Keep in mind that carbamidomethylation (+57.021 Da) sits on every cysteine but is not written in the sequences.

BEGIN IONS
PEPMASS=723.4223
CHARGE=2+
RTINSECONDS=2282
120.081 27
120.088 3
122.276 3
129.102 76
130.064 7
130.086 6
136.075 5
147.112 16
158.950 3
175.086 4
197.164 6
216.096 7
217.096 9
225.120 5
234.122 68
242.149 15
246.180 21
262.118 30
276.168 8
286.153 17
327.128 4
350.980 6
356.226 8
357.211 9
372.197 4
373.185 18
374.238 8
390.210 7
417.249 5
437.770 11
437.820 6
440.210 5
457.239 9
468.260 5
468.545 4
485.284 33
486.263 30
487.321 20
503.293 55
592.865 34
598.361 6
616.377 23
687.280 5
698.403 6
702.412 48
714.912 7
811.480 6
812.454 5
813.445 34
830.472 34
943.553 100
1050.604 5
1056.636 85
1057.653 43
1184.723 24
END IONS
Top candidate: NFKLLQSQLQVK (prob. 0.99)
Mods: none
Share of listed intensity explained: 80%
Source protein: Splicing factor 45 (RBM17, Q96I25)
Residues: 22-33
Measured neutral mass: 1444.830 Da
Residues whose order the peaks leave open: N1-F2, S7-Q8
Peak identities:
Imm-F 120.08
y1-H2O 129.10
y1-NH3 130.09
y1 147.11
QS internal 216.10
a2 234.12
LQ internal 242.15
y2 246.18
b2 262.12
FK internal 276.17
y3-H2O 356.23
y3-NH3 357.21
b3-H2O 372.20
b3-NH3 373.19
y3 374.24
b3 390.21
LQSQ internal 457.24
b4-H2O 485.28
y4 487.32
b4 503.29
y10++ 592.87
b5 616.38
y6 702.41
precursor-NH3++ 714.91
y7-H2O 812.45
y7-NH3 813.45
y7 830.47
y8 943.55
y9 1056.64
y10 1184.72

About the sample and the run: The sample material stems from Homo sapiens. For digestion, trypsin was used. Peptides were fragmented with HCD.